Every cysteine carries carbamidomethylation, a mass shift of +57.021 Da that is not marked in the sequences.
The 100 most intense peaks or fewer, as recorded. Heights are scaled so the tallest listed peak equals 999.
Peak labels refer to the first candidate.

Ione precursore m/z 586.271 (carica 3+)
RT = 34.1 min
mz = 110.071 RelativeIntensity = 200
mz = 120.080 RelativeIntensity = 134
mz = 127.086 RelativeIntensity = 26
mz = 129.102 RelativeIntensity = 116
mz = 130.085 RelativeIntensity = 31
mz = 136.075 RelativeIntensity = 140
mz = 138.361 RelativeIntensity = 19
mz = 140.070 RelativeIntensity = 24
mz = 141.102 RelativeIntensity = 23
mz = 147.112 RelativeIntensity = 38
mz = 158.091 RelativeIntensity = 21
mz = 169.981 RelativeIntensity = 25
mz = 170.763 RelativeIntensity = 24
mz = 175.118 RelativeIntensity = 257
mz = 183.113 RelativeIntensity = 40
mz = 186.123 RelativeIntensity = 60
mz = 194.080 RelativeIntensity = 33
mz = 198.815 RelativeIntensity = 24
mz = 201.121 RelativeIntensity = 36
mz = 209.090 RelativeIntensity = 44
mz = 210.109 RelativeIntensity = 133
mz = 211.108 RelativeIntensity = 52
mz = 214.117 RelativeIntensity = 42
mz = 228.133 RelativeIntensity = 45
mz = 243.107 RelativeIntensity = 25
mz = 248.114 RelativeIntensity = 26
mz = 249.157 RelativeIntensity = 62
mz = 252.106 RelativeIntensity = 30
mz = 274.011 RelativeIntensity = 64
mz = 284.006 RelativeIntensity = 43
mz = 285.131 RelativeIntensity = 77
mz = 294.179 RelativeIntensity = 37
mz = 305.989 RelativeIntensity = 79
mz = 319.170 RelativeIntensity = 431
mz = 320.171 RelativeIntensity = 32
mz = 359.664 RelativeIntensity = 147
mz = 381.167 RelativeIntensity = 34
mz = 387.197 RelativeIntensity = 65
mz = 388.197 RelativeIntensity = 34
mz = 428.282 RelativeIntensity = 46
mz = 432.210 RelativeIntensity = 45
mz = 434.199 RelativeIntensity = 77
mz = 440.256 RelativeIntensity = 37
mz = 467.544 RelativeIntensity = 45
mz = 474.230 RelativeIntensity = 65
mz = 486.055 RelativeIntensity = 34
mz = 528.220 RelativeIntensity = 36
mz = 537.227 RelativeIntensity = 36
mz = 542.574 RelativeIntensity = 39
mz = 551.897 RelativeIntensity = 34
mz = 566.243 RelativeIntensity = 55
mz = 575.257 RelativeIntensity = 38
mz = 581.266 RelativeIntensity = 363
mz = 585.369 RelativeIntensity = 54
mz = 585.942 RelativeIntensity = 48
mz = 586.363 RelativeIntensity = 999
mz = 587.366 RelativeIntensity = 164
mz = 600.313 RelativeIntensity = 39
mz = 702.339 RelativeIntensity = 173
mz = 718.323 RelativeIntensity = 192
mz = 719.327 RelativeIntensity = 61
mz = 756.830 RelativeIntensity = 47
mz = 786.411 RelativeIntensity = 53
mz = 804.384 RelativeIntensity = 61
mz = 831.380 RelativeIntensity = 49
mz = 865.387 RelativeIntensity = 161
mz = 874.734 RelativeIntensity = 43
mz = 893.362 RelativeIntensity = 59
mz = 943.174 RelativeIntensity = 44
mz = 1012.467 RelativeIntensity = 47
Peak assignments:
110.071 → imm(H)
120.080 → imm(F)
158.091 → y1-NH3
175.118 → y1
209.090 → y4-NH3^2
211.108 → b2-NH3
228.133 → b2
243.107 → int NQ
252.106 → int HN
285.131 → int HF
319.170 → y3
320.171 → y3 isotope
359.664 → y6^2
434.199 → y4
467.544 → y11^3
575.257 → y9^2
581.266 → y5
585.942 → p^3
718.323 → y6
719.327 → y6 isotope
865.387 → y7
1012.467 → y8
Ranked matches: {"LNQHNHFFHFDGSR selected as M+1": "90%"}
PTMs: none; Theoretical neutral mass: 1754.8026 Da; Backbone bonds with an ion: 10 of 13; Protein match: E3 ubiquitin-protein ligase AMFR (AMFR, Q9UKV5); Position in protein: 415-428; Taxon: Homo sapiens; Neutral mass: 1755.791 Da (M+1 peak); Residues the ladder does not order: L1-N2, H4-N5, G12-S13

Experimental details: The sample material stems from Homo sapiens. Digestion of the proteins employed trypsin. Fragmentation technique: HCD.